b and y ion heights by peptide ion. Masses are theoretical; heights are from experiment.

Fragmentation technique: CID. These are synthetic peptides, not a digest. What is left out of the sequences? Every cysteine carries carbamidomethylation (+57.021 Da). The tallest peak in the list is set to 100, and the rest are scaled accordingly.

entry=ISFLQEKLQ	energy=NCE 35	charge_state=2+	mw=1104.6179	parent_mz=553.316
n|Peak m/z|Height|ion
1|992.541|21|y8
2|959.556|78|b8
3|905.509|46|y7
4|846.472|22|b7
5|758.441|85|y6
6|718.377|13|b6
7|645.357|100|y5
8|589.334|14|b5
9|517.298|70|y4
10|496.774|18|y8²⁺
11|480.282|27|b8²⁺
12|461.276|22|b4
13|453.258|49|y7²⁺
14|423.740|4|b7²⁺
15|388.255|23|y3
16|379.724|5|y6²⁺
17|348.192|31|b3
18|323.182|4|y5²⁺
19|260.160|15|y2
20|259.153|1|y4²⁺
21|201.123|14|b2
//

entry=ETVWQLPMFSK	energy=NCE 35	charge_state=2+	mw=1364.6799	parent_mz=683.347
n|Peak m/z|Height|ion
1|1219.582|3|b10
2|1135.597|7|y9
3|1132.550|8|b9
4|1036.528|34|y8
5|985.481|3|b8
6|850.449|36|y7
7|757.388|19|b6
8|722.391|58|y6
9|644.304|9|b5
10|618.826|1|y10²⁺
11|609.307|100|y5
12|568.302|11|y9²⁺
13|518.768|24|y8²⁺
14|516.245|6|b4
15|512.254|3|y4
16|381.213|7|y3
17|330.166|4|b3
18|234.145|5|y2
//

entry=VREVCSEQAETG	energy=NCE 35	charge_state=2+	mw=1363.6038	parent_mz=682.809
n|Peak m/z|Height|ion
1|1188.531|27|b10
2|1109.442|2|y10
3|1059.489|18|b9
4|988.452|17|b8
5|980.399|1|y9
6|881.331|5|y8
7|860.393|13|b7
8|731.350|3|b6
9|721.300|4|y7
10|645.293|100|b11²⁺
11|644.318|13|b5
12|634.268|5|y6
13|594.769|57|b10²⁺
14|530.248|6|b9²⁺
15|505.225|5|y5
16|494.729|2|b8²⁺
17|484.288|9|b4
18|385.219|3|b3
19|377.167|2|y4
20|306.130|3|y3
21|256.177|2|b2
//

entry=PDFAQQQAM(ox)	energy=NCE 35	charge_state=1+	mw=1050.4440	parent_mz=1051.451
n|Peak m/z|Height|ion
1|954.399|1|y8
2|886.405|100|b8
3|839.372|11|y7
4|815.368|65|b7
5|692.303|6|y6
6|687.310|49|b6
7|621.266|9|y5
8|559.251|28|b5
9|493.208|8|y4
10|431.193|10|b4
11|360.155|6|b3
//

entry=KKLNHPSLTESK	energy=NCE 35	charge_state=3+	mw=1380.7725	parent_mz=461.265
n|Peak m/z|Height|ion
1|761.404|16|y7
2|664.351|8|y6
3|627.346|83|y11²⁺
4|621.383|36|b5
5|618.341|20|b11²⁺
6|577.319|8|y5
7|574.825|100|b10²⁺
8|563.299|22|y10²⁺
9|510.303|5|b9²⁺
10|506.757|3|y9²⁺
11|484.324|1|b4
12|449.735|40|y8²⁺
13|403.238|3|b7²⁺
14|381.206|80|y7²⁺
15|359.722|2|b6²⁺
16|311.195|7|b5²⁺
17|234.145|43|y2
18|147.113|1|y1
//

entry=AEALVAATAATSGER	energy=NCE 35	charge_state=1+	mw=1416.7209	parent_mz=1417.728
n|Peak m/z|Height|ion
1|1346.691|3|y14
2|1243.616|8|b14
3|1217.648|100|y13
4|1146.611|7|y12
5|1114.574|7|b13
6|1057.552|2|b12
7|1033.527|4|y11
8|970.520|3|b11
9|934.459|9|y10
10|869.473|4|b10
11|863.422|5|y9
12|798.436|2|b9
13|792.385|2|y8
14|727.398|5|b8
15|691.337|7|y7
16|626.351|5|b7
17|620.300|6|y6
18|555.314|3|b6
19|549.263|2|y5
20|484.277|2|b5
21|448.215|1|y4
//

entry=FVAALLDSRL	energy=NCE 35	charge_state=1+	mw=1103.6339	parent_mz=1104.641
n|Peak m/z|Height|ion
1|973.547|100|b9
2|957.573|4|y9
3|858.504|11|y8
4|817.445|6|b8
5|787.467|11|y7
6|730.413|6|b7
7|716.430|6|y6
8|615.386|11|b6
9|603.346|4|y5
10|502.302|16|b5
11|490.262|8|y4
12|389.218|5|b4
13|375.235|100|y3
14|318.181|2|b3
//

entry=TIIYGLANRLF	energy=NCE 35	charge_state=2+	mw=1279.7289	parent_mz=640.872
n|Peak m/z|Height|ion
1|1115.657|9|b10
2|1066.604|11|y9
3|1002.573|28|b9
4|953.520|13|y8
5|846.472|2|b8
6|790.457|16|y7
7|733.436|5|y6
8|732.429|5|b7
9|661.392|4|b6
10|620.352|12|y5
11|590.348|2|y10²⁺
12|558.332|43|b10²⁺
13|549.314|26|y4
14|548.308|3|b5
15|533.806|20|y9²⁺
16|501.790|100|b9²⁺
17|491.286|5|b4
18|477.264|3|y8²⁺
19|435.271|4|y3
20|395.732|2|y7²⁺
21|328.223|6|b3
22|279.170|5|y2
23|215.139|4|b2
//